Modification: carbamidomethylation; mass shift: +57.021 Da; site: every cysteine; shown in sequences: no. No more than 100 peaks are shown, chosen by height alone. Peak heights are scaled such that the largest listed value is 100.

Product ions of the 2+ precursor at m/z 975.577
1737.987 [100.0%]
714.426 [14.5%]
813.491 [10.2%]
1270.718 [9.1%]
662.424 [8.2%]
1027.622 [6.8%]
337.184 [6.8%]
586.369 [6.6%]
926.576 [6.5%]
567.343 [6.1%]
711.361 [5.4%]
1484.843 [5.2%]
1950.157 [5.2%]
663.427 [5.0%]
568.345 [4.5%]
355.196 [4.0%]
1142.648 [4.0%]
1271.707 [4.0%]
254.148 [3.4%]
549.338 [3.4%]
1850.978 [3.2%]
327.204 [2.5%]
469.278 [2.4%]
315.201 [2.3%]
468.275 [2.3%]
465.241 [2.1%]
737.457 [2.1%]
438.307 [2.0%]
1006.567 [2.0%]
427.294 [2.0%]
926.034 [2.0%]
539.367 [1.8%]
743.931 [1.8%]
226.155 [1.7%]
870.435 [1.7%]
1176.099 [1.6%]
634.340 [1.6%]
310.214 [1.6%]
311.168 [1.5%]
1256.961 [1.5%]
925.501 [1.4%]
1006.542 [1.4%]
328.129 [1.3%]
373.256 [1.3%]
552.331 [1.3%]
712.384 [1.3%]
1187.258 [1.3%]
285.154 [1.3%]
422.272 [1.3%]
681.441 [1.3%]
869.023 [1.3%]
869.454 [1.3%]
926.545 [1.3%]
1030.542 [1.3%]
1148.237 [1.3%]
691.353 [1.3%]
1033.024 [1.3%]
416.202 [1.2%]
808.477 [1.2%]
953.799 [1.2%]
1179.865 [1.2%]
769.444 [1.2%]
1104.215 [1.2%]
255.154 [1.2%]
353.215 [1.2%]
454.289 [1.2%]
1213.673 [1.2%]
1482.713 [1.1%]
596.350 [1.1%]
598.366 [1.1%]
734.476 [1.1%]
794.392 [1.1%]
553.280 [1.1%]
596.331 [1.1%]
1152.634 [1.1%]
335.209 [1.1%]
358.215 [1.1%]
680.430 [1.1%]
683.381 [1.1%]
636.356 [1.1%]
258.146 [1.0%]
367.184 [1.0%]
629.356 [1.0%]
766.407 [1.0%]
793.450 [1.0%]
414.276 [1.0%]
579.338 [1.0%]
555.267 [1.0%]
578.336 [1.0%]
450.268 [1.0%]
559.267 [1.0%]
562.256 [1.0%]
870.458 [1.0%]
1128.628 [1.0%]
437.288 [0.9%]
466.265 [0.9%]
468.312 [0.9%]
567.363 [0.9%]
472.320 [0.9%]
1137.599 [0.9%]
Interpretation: VIPGVTIGADTIVGAGGVVVR 99%
Theoretical neutral mass: 1949.1310 Da
Explained intensity: 66%
Bonds covered: 15 of 20
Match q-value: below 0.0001
From protein: UDP-perosamine 4-acetyl transferase PerB (perB, A0A0H3C781)
Protein positions: 175-195
Taxon: Caulobacter vibrioides
Measured neutral mass: 1949.139 Da
Order not shown by the fragments: G4-V5, G14-A15, V19-R21
Fragment ions: {"254.148": "internal PGV", "255.154": "internal PGV isotope", "258.146": "internal GVT", "285.154": "internal VGAG", "310.214": "b3", "355.196": "internal PGVT", "373.256": "y3", "472.320": "y4", "549.338": "b6-H2O", "567.343": "b6", "568.345": "b6 isotope", "586.369": "y6", "662.424": "b7-H2O", "663.427": "b7-H2O isotope", "680.430": "b7", "683.381": "y15-H2O++", "714.426": "y8", "737.457": "b8", "808.477": "b9", "813.491": "y9", "926.034": "y20++", "926.576": "y10", "1006.567": "b11-H2O", "1027.622": "y11", "1142.648": "y12", "1213.673": "y13", "1270.718": "y14", "1484.843": "y16", "1737.987": "y19"}

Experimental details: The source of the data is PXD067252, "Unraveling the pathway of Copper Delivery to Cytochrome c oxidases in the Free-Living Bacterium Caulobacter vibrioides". Sample organism: Caulobacter vibrioides NA1000. Sample details: strain: NA1000; material: whole cells. Protease: trypsin. Mass spectrometer used: timsTOF Pro.